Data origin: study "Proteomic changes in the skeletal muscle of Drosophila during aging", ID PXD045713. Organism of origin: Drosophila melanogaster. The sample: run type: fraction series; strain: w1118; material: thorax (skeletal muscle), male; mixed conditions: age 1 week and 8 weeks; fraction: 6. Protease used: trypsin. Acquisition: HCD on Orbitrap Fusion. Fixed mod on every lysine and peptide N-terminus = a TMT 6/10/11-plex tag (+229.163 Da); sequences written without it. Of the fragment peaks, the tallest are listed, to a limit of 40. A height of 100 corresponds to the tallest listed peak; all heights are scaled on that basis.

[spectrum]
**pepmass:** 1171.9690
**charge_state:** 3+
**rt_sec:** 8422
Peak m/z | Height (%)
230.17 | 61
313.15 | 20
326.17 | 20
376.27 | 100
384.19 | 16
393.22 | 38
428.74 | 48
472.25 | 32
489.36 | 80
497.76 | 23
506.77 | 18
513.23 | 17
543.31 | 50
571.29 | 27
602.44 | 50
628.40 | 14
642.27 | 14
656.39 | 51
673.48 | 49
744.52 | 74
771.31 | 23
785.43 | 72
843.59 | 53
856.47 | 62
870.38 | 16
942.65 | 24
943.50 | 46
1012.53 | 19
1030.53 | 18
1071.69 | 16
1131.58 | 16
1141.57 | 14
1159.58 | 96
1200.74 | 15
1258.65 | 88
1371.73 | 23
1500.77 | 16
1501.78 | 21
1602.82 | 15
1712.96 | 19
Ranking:
1. GQQIEASSEVIETVTPSQAEEEVVAAIIK - 0.99
Theoretical neutral mass: 3512.8867 Da
Precursor error: -0.4 ppm
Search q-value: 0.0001
Source protein: A-kinase anchor protein 200 (Akap200, Q9VLL3)
Residues: 340-368
Protein's organism: Drosophila melanogaster
Precursor neutral mass: 3512.885 Da
Residues whose order the peaks leave open: G1-Q3, T13-T15, P16-E20
Labelled peaks: 376.27 = y1, 489.36 = y2, 602.44 = y3, 673.48 = y4, 744.52 = y5, 843.59 = y6, 942.65 = y7, 1071.69 = y8, 1200.74 = y9, 1712.96 = y14, 543.31 = b3, 656.39 = b4, 785.43 = b5, 856.47 = b6, 943.50 = b7, 1030.53 = b8, 1159.58 = b9, 1258.65 = b10, 1371.73 = b11, 1500.77 = b12, 1012.53 = b8-H2O, 1141.57 = b9-H2O, 628.40 = a4, 1131.58 = a9, 313.15 = internal PSQ, 384.19 = internal PSQA, 513.23 = internal PSQAE, 642.27 = internal PSQAEE, 230.17 = cleaved tag, 1501.78 = b12 isotope